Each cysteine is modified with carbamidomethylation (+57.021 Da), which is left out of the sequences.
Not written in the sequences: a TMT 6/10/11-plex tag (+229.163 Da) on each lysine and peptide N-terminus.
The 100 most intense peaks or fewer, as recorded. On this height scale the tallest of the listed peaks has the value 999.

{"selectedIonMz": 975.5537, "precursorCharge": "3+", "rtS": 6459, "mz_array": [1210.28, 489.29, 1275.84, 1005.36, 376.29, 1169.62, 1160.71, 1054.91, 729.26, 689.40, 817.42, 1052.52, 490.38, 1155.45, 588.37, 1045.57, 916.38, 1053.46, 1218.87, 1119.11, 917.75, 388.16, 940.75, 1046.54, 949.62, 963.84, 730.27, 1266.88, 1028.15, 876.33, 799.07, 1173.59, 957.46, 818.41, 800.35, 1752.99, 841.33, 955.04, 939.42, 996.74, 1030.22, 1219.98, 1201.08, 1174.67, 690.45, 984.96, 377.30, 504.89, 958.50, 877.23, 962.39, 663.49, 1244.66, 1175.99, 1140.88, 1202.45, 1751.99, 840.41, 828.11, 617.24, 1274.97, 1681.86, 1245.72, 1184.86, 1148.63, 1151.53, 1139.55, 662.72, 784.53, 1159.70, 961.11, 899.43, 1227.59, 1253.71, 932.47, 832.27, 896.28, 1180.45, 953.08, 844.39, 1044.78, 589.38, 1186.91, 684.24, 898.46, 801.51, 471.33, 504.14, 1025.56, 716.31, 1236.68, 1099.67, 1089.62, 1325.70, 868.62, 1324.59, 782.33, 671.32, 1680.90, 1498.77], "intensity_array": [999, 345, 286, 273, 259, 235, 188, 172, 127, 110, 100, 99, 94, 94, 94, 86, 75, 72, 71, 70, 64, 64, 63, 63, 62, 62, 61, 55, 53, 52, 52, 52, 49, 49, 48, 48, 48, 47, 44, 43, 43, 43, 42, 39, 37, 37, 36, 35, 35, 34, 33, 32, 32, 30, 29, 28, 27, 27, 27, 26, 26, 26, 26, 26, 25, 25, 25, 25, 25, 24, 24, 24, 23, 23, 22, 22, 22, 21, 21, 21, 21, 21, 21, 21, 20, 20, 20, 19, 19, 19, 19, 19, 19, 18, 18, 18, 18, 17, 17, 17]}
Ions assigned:
ion	m/z
y(1)	376.29
y(2)	489.29
y(3)	588.37
y(4)	689.40
y(5)	817.42
y(7)	1045.57
y(8)	1173.59
y(9)	1244.66
b(2)	388.16
b(5)	729.26
b(7)	939.42
b(8)	1052.52
b(9)	1139.55
b(10)	1253.71
b(11)	1324.59
b(14)	1680.90
b(15)	1751.99
b(17)²⁺	1005.36
b(18)²⁺	1054.91
y(9)-NH3	1227.59
y(1) isotope	377.30
y(2) isotope	490.38
y(3) isotope	589.38
y(4) isotope	690.45
b(5) isotope	730.27
y(5) isotope	818.41
y(7) isotope	1046.54
b(8) isotope	1053.46
y(8) isotope	1174.67
y(9) isotope	1245.72
b(11) isotope	1325.70
Call: ASPPFPLISNAQDLAQEVQTVLK (high, 99%)
Modifications: only the fixed ones
Formula: C127[13C]8H220N30[15N]2O39
Calculated monoisotopic mass: 2923.6425 Da
Error: -1.1 ppm
Backbone bonds with an ion: 16 of 22
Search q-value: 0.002
Protein match: Protein PALS1 (PALS1, Q8N3R9)
Protein positions: 176-198
Organism: Homo sapiens

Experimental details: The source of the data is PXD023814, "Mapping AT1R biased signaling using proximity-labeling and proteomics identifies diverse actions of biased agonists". Sample: Homo sapiens. Sample details: material: cells (streptavidin-enriched proximity-labeled proteins); genotype: doxycycline-inducible AT1R-APEX overexpression; extract: biotin-streptavidin enrichment; method: TMT multiplexed labeling, Orbitrap. The proteins were cleaved with trypsin. Ions fragmented via CID. Fragments were measured at unit resolution, so match them within 0.5 m/z.